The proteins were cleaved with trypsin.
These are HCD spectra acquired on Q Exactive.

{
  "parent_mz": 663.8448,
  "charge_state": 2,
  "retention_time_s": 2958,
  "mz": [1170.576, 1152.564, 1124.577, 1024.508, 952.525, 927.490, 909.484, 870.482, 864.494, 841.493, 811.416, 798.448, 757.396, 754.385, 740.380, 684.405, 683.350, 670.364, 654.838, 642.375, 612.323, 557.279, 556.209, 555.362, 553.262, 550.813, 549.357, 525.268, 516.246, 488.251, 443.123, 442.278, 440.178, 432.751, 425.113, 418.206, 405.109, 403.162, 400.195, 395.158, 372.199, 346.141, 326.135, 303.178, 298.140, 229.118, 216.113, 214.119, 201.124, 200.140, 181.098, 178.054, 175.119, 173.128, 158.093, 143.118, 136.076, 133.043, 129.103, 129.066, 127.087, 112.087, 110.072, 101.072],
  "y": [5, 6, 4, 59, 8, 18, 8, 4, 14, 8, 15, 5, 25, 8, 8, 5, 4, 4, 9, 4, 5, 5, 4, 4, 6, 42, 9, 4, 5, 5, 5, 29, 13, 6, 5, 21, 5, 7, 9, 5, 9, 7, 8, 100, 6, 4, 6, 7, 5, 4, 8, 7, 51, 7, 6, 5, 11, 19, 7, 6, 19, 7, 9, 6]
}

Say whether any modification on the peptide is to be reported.
Yes. Present: cyclisation to pyroglutamate on the N-terminus.

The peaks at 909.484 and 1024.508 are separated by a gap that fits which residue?
Peak-to-peak difference 115.024; matches aspartate (D), residue mass 115.027.

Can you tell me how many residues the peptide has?
12 residues in total.

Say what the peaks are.
175.119 y1, 303.178 y3, 418.206 y4, 550.813 y10^2, 326.135 b3, 440.178 b4, 553.262 b5, 909.484 b8, 1024.508 b9, 1152.564 b11, 158.093 y1-NH3, 400.195 y4-H2O, 557.279 y5-NH3, 670.364 y6-NH3, 757.396 y7-NH3, 870.482 y8-NH3, 298.140 a3, 525.268 a5, 1124.577 a11, 654.838 precursor-H2O^2, 129.066 GA internal, 173.128 IS-CO internal, 201.124 IS internal, 214.119 VN internal, 101.072 immonium Q, 112.087 immonium R-NH3

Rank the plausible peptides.
1. [-17.0265]-QDVNISIRDGAR (99%)

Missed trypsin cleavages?
The missed-cleavage count is 1, with no cut after R8.

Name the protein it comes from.
Glutamyl-tRNA(Gln) amidotransferase subunit E (gatB_2, A0A2L1CC48), residues 241 to 252 (other genes whose proteins hold it: 1).

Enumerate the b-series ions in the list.
b3, b4, b5, b8, b9 and b11.